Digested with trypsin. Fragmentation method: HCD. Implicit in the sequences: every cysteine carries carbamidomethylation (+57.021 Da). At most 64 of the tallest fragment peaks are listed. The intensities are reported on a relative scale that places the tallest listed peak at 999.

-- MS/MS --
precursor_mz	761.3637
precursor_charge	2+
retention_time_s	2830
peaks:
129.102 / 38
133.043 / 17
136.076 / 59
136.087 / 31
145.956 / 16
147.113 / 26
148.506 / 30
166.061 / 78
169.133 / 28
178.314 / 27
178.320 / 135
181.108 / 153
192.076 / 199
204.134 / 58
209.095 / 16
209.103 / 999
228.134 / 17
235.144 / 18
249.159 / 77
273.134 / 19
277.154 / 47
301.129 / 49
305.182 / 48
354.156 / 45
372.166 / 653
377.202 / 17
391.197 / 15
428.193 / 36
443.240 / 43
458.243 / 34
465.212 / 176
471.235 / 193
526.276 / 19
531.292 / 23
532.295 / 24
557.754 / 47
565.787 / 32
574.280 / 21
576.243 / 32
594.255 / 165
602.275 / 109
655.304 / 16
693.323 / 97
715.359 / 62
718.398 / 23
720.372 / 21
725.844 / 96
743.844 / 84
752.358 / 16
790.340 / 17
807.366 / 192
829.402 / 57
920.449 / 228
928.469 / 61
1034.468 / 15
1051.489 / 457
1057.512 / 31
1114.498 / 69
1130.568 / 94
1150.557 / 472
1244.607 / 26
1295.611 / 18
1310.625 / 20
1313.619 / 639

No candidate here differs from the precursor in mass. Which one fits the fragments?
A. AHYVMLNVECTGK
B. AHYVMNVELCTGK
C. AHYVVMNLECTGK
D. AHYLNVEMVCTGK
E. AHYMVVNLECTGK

AHYVMLNVECTGK, choice A.

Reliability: 99%
Fragment ions: [(209.103, "b2"), (372.166, "b3"), (1313.619, "y11"), (1150.557, "y10"), (1051.489, "y9"), (920.449, "y8"), (471.235, "b4"), (807.366, "y7"), (465.212, "y4"), (594.255, "y5"), (181.108, "a2"), (602.275, "b5"), (693.323, "y6"), (725.844, "y12^2"), (715.359, "b6"), (928.469, "b8"), (136.076, "imm. Y"), (204.134, "y2"), (829.402, "b7"), (301.129, "int. HY"), (305.182, "y3"), (354.156, "b3-H2O"), (443.240, "a4"), (129.102, "y1-H2O"), (458.243, "int. VMLN"), (576.243, "y5-H2O"), (1057.512, "b9"), (147.113, "y1"), (574.280, "a5"), (273.134, "int. HY-CO"), (1295.611, "y11-H2O"), (790.340, "y7-NH3"), (133.043, "imm. C(cam)"), (228.134, "int. LN"), (752.358, "prec-H2O^2"), (1034.468, "y9-NH3")]